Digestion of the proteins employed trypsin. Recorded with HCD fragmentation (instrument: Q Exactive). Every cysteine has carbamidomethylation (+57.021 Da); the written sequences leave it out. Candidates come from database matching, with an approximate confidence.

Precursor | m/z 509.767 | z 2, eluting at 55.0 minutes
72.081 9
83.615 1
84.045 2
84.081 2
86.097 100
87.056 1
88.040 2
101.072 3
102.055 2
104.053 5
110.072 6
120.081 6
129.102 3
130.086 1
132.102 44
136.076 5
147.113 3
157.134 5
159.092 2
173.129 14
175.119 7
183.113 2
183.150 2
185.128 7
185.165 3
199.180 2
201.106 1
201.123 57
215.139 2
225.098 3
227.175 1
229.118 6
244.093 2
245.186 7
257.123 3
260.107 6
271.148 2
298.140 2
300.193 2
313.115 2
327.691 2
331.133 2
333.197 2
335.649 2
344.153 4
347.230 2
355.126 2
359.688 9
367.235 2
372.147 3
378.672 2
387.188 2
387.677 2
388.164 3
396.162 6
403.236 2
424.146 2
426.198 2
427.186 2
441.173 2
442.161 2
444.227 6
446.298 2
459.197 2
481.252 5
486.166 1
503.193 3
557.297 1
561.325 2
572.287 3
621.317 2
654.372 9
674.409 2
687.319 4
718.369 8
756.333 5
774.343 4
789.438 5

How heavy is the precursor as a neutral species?
1017.519 Da, where the mass equals 2 times (m/z − 1.00728).

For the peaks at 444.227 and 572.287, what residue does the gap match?
The spacing of 128.060 matches glutamine (Q), whose residue mass is 128.059.

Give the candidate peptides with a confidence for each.
1. LAMQQDSLL (confidence 99%)

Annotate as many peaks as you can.
86.097 -> immonium L/I | 201.123 -> int(SL) | 132.102 -> y1+ | 173.129 -> int(SL-CO) | 185.128 -> b2+ | 245.186 -> y2+ | 444.227 -> b4+ | 260.107 -> int(MQ) | 157.134 -> a2+ | 104.053 -> immonium M | 756.333 -> b7-H2O+ | 687.319 -> b6+ | 774.343 -> b7+ | 257.123 -> int(QQ) | 388.164 -> int(MQQ) | 572.287 -> b5+ | 101.072 -> immonium Q | 503.193 -> int(MQQD) | 88.040 -> immonium D | 183.113 -> int(SL-H2O) | 244.093 -> int(QD) | 84.045 -> immonium Q-NH3 | 557.297 -> y5-H2O+ | 227.175 -> y2-H2O+

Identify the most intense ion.
The ion observed at m/z 86.097 is immonium L/I. It represents the immonium ion of leucine or isoleucine.